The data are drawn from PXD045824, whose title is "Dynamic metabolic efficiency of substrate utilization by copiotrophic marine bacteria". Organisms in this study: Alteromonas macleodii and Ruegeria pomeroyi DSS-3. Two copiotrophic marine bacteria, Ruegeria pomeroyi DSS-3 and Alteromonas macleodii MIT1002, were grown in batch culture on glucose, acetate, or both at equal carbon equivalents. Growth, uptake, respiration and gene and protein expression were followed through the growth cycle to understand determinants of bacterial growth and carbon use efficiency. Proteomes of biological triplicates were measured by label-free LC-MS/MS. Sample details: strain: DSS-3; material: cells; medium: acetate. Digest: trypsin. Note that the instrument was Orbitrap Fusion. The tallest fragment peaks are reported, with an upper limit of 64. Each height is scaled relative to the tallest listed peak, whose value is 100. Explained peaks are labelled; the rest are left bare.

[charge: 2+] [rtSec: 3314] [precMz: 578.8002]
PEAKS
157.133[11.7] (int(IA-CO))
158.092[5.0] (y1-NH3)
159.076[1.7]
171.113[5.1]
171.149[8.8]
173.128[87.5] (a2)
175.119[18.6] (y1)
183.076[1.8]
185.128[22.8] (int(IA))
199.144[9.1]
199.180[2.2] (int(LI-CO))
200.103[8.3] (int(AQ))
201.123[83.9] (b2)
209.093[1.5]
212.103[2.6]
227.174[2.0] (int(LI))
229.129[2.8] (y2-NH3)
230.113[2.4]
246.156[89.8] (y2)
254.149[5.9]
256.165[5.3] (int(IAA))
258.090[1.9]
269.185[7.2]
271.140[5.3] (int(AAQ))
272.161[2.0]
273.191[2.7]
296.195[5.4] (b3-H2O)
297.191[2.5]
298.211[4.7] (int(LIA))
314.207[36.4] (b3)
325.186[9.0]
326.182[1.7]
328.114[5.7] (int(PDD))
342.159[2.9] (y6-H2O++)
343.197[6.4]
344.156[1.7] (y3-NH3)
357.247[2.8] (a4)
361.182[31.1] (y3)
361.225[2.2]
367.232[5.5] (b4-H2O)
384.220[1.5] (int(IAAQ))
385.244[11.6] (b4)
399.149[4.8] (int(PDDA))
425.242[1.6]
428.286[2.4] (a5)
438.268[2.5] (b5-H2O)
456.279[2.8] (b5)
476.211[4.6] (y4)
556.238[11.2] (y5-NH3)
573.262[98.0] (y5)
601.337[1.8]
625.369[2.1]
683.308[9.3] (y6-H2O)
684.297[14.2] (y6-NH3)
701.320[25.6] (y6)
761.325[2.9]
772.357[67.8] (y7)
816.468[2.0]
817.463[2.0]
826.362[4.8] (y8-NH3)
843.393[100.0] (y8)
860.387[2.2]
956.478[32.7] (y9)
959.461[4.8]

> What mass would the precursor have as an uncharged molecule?
1155.586 Da, obtained as 2 × (m/z − 1.00728).

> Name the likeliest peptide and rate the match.
SLIAAQPDDAR
Match confidence: high, 99%
Lower-ranked matches: -

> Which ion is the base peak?
m/z 843.393: y8, the last 8 residues (AAQPDDAR), charge 1+.

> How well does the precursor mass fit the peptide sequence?
The expected m/z is 578.8015, making the error -2.2 ppm.

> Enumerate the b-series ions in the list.
b2, b3, b4 and b5.

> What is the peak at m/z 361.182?
mz=361.182; ion=y3; description=the last 3 residues (DAR), charge 1+